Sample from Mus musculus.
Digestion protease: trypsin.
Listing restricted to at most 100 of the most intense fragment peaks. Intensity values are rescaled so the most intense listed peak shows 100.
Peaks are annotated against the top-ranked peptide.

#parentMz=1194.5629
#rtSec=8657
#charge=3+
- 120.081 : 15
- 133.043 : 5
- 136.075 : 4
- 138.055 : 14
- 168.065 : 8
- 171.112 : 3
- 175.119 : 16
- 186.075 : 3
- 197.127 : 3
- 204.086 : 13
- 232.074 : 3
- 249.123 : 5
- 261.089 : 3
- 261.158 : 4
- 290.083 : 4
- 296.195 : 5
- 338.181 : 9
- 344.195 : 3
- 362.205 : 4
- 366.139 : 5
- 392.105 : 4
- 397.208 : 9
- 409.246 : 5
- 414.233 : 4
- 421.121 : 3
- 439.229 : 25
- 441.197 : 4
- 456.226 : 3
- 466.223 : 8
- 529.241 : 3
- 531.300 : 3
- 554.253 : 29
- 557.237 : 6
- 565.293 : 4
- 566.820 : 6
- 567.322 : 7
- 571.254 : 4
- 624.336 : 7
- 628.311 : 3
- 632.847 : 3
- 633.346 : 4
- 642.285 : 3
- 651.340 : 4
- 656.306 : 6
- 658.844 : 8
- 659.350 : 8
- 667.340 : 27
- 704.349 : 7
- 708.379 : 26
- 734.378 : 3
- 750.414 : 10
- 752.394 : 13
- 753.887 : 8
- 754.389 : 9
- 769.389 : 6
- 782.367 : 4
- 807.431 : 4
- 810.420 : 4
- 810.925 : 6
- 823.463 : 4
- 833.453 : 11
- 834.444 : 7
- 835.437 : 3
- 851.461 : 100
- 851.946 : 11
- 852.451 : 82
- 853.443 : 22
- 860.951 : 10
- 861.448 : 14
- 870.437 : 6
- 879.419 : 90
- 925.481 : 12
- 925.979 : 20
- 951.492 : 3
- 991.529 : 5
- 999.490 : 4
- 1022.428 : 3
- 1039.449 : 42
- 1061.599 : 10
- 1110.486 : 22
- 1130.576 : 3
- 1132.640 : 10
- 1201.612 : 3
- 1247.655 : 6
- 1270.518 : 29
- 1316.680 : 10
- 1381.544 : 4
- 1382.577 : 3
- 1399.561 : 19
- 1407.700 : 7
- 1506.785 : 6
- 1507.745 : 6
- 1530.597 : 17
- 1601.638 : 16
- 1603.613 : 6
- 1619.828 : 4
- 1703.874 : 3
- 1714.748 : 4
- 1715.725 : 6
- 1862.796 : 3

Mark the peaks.
175.12 [y1], 338.18 [y2], 439.23 [y3], 554.25 [y4], 667.34 [y5], 782.37 [y6], 879.42 [y7], 1039.45 [y8], 1110.49 [y9], 1270.52 [y10], 1399.56 [y11], 1530.60 [y12], 1601.64 [y13], 409.25 [b4], 624.34 [b7], 752.39 [b8], 851.46 [b9], 1061.60 [b11], 1132.64 [b12], 1247.66 [b13], 1407.70 [b14], 1022.43 [y8-NH3], 1381.54 [y11-H2O], 734.38 [b8-H2O], 833.45 [b9-H2O], 1703.87 [b17-NH3], 171.11 [a2], 823.46 [a9], 197.13 [int. VP], 232.07 [int. C(+57.02)A], 249.12 [int. TF], 261.09 [int. ME], 261.16 [int. FL], 344.20 [int. LTF-H2O], 362.21 [int. LTF], 392.11 [int. C(+57.02)AC(+57.02)], 397.21 [int. PLAD], 421.12 [int. MEC(+57.02)], 441.20 [int. PDID], 557.24 [int. PLADC(+57.02)], 656.31 [int. PLADC(+57.02)V], 120.08 [imm(F)], 133.04 [imm(C(cam))], 136.08 [imm(Y)]

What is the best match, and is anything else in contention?
TPPLGSAQVPLADC(+57.02)VLTFLAMEC(+57.02)AC(+57.02)PDIDTYR
Probability: 98%

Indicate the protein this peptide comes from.
Indolethylamine N-methyltransferase (Inmt, P40936), residues 147 to 178.